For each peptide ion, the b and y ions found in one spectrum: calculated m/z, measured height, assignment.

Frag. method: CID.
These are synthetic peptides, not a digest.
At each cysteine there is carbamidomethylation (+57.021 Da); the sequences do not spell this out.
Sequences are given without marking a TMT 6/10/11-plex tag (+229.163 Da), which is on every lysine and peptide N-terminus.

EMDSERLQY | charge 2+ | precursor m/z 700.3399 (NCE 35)
359.213 100 b1
489.232 230 b6 2+
490.253 70 b2
545.774 80 b7 2+
579.325 170 y4
605.280 999 b3
609.803 330 b8 2+
692.312 70 b4
708.367 20 y5
795.400 909 y6
821.355 170 b5
910.427 70 y7
977.456 10 b6
1041.467 150 y8
1090.540 10 b7

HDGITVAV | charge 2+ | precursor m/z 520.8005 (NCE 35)
189.123 30 y2
288.192 10 y3
326.684 10 b4 2+
367.229 10 b1
377.208 120 b5 2+
389.239 20 y4
426.742 370 b6 2+
462.261 999 b7 2+
482.256 10 b2
652.362 70 b4
753.409 60 b5
852.478 80 b6

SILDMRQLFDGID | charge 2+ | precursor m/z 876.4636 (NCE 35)
317.202 20 b1
430.286 40 b2
473.273 20 b6 2+
537.302 10 b7 2+
543.370 40 b3
593.844 20 b8 2+
658.397 589 b4
661.824 10 y11 2+
667.379 60 b9 2+
718.366 20 y12 2+
724.892 999 b10 2+
753.403 210 b11 2+
789.438 30 b5
809.945 270 b12 2+
945.539 20 b6
963.489 20 y8
1094.530 400 y9
1186.682 10 b8
1209.557 30 y10
1322.641 20 y11
1333.750 10 b9
1435.725 20 y12

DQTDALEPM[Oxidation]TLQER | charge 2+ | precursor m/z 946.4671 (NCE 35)
345.197 100 b1
689.330 999 b4
760.367 200 b5
873.452 300 b6
890.440 500 y7
1002.494 999 b7
1203.604 500 y10

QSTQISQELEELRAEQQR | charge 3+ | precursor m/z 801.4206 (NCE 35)
303.178 80 y2
358.229 180 b1
394.212 40 y6 2+
431.236 280 y3
445.261 80 b2
450.754 599 y7 2+
515.275 320 y8 2+
546.308 80 b3
560.279 100 y4
579.797 60 y9 2+
631.316 300 y5
636.339 579 y10 2+
674.367 539 b4
700.860 60 y11 2+
764.889 40 y12 2+
787.417 959 y6
864.947 260 y14 2+
874.483 160 b6
886.473 300 b13 2+
921.992 100 b14 2+
928.977 120 y15 2+
979.500 100 y16 2+
986.513 799 b15 2+
1002.542 180 b7
1023.017 999 y17 2+
1029.544 120 y8
1050.542 340 b16 2+
1114.571 879 b17 2+
1131.584 320 b8
1244.668 60 b9
1271.670 20 y10
1373.711 100 b10
1502.754 60 b11
1615.838 40 b12